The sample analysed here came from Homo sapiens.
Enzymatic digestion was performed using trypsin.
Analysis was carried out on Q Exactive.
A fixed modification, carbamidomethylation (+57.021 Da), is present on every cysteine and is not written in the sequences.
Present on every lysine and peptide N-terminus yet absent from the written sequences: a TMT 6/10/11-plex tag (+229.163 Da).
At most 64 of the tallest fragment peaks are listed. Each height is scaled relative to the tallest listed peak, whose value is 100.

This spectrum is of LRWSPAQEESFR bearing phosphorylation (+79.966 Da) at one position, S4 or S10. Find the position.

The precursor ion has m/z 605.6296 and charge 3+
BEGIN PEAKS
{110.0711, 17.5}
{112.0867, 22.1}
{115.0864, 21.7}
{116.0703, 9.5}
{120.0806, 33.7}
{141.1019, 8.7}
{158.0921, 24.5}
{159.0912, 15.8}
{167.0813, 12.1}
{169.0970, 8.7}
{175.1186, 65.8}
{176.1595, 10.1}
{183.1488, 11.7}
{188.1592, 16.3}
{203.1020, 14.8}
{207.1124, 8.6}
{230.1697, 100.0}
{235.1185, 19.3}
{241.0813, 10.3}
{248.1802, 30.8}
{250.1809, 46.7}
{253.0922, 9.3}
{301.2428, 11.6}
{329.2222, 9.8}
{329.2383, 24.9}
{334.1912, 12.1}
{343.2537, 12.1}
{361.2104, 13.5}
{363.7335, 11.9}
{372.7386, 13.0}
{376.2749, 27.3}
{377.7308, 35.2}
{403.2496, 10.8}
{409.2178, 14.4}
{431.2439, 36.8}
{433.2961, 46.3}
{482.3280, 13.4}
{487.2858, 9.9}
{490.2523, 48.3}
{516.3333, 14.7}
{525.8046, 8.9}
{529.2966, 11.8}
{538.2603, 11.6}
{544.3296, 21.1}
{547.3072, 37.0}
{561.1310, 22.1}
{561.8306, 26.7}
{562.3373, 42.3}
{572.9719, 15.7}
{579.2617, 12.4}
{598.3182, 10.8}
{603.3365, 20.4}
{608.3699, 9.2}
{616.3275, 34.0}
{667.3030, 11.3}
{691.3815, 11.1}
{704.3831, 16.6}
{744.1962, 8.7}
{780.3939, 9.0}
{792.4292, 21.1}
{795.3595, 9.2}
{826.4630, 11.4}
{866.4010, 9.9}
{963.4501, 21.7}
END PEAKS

Take y3 at 409.2178, y4 at 538.2603 and y8 at 963.4501: this evidence fits S4 and not S10. The position is S4, as in LRWS(ph)PAQEESFR.

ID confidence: 0.99
Interpreted peaks:
112.09 imm R-NH3
120.08 imm F
158.09 y1-NH3
159.09 imm W
175.12 y1
230.17 intact tag
250.18 b2++
343.25 b1
377.73 b4-H3PO4++
409.22 y3
482.33 b2-NH3
525.80 b7-H3PO4++
538.26 y4
572.97 precursor-H3PO4+++
667.30 y5
795.36 y6
866.40 y7
963.45 y8